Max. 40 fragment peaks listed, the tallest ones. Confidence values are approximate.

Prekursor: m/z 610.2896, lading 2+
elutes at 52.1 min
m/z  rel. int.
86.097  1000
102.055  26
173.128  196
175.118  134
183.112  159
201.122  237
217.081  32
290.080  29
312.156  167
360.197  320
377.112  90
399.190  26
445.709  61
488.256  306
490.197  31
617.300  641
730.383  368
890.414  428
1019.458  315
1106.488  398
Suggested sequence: ISEC(+57.02)IEQGQR
Probability correct: 0.99
Modifications: carbamidomethylation on C4 | Chemical formula: C48H82N16O19S | Calculated mass: 1218.5663 Da | Intensity explained: 99% | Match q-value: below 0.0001 | Taxon: Pseudomonas putida | Neutral mass: 1218.565 Da
Ion assignments:
m/z 86.097: immonium L/I
m/z 102.055: immonium E
m/z 173.128: a_2
m/z 175.118: y_1
m/z 183.112: b_2-H2O
m/z 201.122: b_2
m/z 217.081: internal SE
m/z 290.080: internal EC(+57.02)
m/z 312.156: b_3-H2O
m/z 360.197: y_3
m/z 377.112: internal SEC(+57.02)
m/z 445.709: y_7²⁺
m/z 488.256: y_4
m/z 490.197: b_4
m/z 617.300: y_5
m/z 730.383: y_6
m/z 890.414: y_7
m/z 1019.458: y_8
m/z 1106.488: y_9

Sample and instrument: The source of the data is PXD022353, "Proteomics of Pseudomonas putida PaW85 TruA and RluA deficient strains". Organism(s): Pseudomonas putida KT2440. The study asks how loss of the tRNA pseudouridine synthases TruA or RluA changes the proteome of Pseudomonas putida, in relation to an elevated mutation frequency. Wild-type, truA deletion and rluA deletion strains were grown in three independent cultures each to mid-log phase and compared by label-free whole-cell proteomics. Enzymatic digestion was performed using trypsin. These spectra were measured on LTQ Orbitrap XL.